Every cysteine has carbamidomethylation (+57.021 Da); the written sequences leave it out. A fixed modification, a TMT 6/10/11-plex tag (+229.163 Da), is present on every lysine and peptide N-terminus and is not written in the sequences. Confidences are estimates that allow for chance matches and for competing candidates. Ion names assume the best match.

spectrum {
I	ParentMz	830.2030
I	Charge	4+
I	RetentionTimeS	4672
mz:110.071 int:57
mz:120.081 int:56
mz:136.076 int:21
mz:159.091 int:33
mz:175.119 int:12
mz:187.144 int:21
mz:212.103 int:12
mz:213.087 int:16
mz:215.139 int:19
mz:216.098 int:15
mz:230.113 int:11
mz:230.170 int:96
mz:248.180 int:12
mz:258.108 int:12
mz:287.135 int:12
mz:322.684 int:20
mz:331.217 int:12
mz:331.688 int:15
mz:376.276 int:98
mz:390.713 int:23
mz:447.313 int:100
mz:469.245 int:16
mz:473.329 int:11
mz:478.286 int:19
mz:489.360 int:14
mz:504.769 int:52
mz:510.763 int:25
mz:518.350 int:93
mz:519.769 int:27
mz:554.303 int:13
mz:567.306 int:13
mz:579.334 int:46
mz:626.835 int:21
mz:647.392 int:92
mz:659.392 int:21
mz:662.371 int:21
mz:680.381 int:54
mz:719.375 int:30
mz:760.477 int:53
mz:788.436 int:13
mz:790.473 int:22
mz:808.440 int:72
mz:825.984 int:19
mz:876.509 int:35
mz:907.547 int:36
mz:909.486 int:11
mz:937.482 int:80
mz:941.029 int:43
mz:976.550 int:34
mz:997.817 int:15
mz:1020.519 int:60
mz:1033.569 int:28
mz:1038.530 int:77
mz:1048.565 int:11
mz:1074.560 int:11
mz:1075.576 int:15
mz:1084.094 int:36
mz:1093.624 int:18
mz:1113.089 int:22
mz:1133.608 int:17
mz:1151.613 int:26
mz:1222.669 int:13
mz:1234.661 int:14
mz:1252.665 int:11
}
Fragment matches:
imm. F: 120.081
imm. W: 159.091
int(TI-CO): 187.144
int(TQ-H2O): 212.103
int(TI): 215.139
int(TN): 216.098
int(TQ): 230.113
tag ion: 230.170
int(QE): 258.108
int(TNA): 287.135
b1: 331.217
y1: 376.276
y2: 447.313
b2: 478.286
y3: 518.350
b3: 579.334
y4: 647.392
int(ETAK): 659.392
b4-H2O: 662.371
b4: 680.381
y5: 760.477
y9++: 790.473
b5: 808.440
y10++: 825.984
y11++: 876.509
y6: 907.547
a6: 909.486
b6: 937.482
y12++: 941.029
y13++: 976.550
b7-H2O: 1020.519
y14++: 1033.569
b7: 1038.530
b15++: 1048.565
y15-NH3++: 1075.576
y15++: 1084.094
y7: 1093.624
b16++: 1113.089
b8-H2O: 1133.608
b8: 1151.613
y8: 1222.669
b9-H2O: 1234.661
b9: 1252.665
Best hit: TFTTQETITNAETAKEWFLEAAK
Assignment confidence: 99%
Calculated monoisotopic mass: 3316.7800 Da | Error: +0.9 ppm | Explained intensity: 79% | Cleavages seen: 22 of 22 | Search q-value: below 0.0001

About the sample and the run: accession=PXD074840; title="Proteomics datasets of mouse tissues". The biological material was derived from Mus musculus. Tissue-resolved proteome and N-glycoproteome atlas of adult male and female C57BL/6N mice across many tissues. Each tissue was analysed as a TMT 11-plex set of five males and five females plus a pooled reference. Experimental condition: strain: C57BL/6N; sex: male and female mixed in TMT set. Proteins were cut into peptides with trypsin. Which instrument and fragmentation? Orbitrap Exploris 240 and HCD.